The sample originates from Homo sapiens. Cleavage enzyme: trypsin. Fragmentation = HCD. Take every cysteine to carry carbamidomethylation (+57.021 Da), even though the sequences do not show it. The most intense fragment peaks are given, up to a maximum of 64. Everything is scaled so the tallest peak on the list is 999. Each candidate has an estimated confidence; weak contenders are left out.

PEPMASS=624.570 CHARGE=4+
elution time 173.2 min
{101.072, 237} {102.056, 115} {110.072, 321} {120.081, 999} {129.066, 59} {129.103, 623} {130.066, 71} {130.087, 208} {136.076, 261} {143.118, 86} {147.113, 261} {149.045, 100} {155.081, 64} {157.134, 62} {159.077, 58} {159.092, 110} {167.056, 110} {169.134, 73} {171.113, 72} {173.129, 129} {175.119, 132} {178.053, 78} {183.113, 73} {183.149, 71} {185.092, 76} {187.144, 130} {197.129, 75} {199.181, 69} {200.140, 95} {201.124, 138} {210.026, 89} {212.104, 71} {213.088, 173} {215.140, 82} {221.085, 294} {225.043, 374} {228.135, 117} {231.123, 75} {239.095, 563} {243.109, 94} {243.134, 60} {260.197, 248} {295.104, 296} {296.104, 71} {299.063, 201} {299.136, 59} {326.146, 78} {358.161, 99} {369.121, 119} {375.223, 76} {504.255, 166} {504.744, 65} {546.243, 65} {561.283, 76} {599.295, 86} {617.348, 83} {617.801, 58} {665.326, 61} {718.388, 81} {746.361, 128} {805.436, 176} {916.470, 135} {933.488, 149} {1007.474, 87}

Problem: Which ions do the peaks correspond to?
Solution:
147.113,y1
260.197,y2
375.223,y3
617.348,y5
718.388,y6
805.436,y7
933.488,y8
599.295,b5
746.361,b6
1007.474,b8
617.801,b10++
129.103,y1-H2O
130.087,y1-NH3
916.470,y8-NH3
358.161,internal IED
101.072,immonium Q
102.056,immonium E
110.072,immonium H
120.081,immonium F

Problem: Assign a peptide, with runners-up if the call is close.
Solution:
#1 KHFGEFFNLNQTVQSTIEDIK 0.99

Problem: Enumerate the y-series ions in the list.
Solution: y1, y2, y3, y5, y6, y7 and y8.

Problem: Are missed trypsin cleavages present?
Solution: Count: 1. Location: after K1.